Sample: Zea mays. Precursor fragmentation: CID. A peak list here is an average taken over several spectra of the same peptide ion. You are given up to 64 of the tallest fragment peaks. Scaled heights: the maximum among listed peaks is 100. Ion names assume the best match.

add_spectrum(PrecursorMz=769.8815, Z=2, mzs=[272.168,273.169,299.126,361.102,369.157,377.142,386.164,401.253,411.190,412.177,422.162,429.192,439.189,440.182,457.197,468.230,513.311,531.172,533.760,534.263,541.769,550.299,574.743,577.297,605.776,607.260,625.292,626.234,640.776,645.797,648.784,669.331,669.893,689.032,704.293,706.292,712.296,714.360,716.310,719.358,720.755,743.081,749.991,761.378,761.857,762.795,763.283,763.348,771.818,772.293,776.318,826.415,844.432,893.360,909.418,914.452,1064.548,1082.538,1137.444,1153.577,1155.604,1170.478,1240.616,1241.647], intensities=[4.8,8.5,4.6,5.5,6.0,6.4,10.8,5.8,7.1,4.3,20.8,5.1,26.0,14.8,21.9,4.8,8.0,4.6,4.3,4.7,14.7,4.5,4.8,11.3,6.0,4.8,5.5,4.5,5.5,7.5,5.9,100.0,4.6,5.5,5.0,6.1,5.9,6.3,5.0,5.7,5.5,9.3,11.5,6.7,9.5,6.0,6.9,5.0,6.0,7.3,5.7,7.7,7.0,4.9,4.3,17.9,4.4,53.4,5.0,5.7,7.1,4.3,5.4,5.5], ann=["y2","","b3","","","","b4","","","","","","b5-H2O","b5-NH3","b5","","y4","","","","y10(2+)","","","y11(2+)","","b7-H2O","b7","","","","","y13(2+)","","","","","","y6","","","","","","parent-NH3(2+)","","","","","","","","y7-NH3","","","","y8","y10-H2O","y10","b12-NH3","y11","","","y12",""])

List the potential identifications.
SNPSAPAAESNQLPR (prob. 0.99)

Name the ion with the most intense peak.
That peak, m/z 669.331, is y13(2+): the last 13 residues (PSAPAAESNQLPR), charge 2+.

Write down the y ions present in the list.
y2, y4, y6, y8, y10, y11, y12 and y13.

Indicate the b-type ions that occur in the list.
b3, b4, b5 and b7.

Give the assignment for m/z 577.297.
Peak at m/z 577.297, assigned y11(2+): the last 11 residues (APAAESNQLPR), charge 2+.